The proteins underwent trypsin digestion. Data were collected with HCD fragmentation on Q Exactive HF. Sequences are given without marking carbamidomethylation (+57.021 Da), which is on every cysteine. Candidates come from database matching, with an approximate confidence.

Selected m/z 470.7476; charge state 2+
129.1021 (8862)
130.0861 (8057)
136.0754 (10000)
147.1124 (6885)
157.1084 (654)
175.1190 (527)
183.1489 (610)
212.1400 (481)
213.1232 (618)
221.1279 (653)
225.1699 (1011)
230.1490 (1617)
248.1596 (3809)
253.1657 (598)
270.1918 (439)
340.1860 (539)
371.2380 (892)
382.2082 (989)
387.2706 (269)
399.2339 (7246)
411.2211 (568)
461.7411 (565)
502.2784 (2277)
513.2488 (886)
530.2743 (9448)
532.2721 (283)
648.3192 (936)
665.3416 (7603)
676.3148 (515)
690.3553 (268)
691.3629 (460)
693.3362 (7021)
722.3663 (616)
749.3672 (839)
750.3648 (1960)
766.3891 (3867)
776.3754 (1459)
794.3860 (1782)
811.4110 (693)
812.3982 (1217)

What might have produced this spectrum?
RIEMYTK
Estimated confidence: high, 99%

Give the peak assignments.
147.11 y1+; 248.16 y2+; 411.22 y3+; 270.19 b2+; 399.23 b3+; 530.27 b4+; 693.34 b5+; 794.39 b6+; 129.10 y1-H2O+; 130.09 y1-NH3+; 230.15 y2-H2O+; 253.17 b2-NH3+; 382.21 b3-NH3+; 513.25 b4-NH3+; 676.31 b5-NH3+; 776.38 b6-H2O+; 371.24 a3+; 502.28 a4+; 665.34 a5+; 766.39 a6+; 461.74 precursor-H2O++; 136.08 Imm-Y

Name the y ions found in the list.
y1, y2 and y3.

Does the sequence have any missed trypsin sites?
missed=1; after R1.

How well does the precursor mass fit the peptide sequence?
Error in ppm: -4.4 (calculated m/z 470.7497).

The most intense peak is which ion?
You are looking at Imm-Y at m/z 136.0754, which corresponds to the immonium ion of tyrosine.